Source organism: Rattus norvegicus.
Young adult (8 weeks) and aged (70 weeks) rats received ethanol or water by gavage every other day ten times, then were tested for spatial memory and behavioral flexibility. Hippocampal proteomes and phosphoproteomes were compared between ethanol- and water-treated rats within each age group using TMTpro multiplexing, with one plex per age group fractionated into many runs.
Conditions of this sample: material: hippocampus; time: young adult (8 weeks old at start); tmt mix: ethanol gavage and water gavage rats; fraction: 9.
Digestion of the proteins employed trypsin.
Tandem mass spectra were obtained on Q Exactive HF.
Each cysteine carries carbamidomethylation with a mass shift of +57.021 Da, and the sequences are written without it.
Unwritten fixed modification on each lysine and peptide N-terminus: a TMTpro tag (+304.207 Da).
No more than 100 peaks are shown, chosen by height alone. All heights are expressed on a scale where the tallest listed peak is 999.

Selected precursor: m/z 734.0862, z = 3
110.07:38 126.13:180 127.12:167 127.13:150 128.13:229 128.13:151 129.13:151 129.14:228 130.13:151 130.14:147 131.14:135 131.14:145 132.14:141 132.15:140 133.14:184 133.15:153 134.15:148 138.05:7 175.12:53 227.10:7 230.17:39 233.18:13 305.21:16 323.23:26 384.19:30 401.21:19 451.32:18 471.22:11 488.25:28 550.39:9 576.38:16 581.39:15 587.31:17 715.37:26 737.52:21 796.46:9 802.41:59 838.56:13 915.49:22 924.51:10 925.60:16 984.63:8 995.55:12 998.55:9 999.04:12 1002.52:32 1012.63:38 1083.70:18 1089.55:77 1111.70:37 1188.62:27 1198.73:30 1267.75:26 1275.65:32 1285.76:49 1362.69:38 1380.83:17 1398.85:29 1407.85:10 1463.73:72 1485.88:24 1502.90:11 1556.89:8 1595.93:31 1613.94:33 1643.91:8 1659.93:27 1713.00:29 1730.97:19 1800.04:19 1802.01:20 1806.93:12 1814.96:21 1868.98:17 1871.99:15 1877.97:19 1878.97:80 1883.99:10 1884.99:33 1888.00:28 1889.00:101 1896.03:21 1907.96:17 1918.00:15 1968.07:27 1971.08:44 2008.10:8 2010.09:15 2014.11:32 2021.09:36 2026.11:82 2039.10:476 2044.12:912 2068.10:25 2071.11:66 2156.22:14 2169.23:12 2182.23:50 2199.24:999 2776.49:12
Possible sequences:
- KTSSVSSISQVSPER, 99%
Formula: C81[13C]14H164N22[15N]4O32; Mass error: +0.5 ppm; Share of listed intensity explained: 50%; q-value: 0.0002; Protein match: Phosphatidylinositol 4-kinase alpha (Pi4ka, O08662); Stretches of unproven order: P13-E14
Assignments: 128.13 tag reporter, 129.14 tag reporter, 133.14 tag reporter, 126.13 tag reporter, 127.12 tag reporter, 133.15 tag reporter, 130.13 tag reporter, 129.13 tag reporter, 128.13 tag reporter, 127.13 tag reporter, 134.15 tag reporter, 130.14 tag reporter, 131.14 tag reporter, 132.14 tag reporter, 132.15 tag reporter, 131.14 tag reporter, 1089.55 y10, 1463.73 y14, 802.41 y7, 175.12 y1, 1285.76 b7, 1362.69 y13, 1012.63 b4, 1111.70 b5, 1613.94 b10, 1002.52 y9, 1275.65 y12, 1595.93 b10-H2O, 384.19 y3-NH3, 1198.73 b6, 1713.00 b11, 1398.85 b8, 488.25 y4, 1188.62 y11, 1267.75 b7-H2O, 715.37 y6, 1485.88 b9, 915.49 y8, 737.52 b1, 401.21 y3, 1800.04 b12, 1083.70 a5, 1380.83 b8-H2O, 587.31 y5, 305.21 whole tag, 925.60 b3, 838.56 b2, 471.22 y4-NH3, 984.63 a4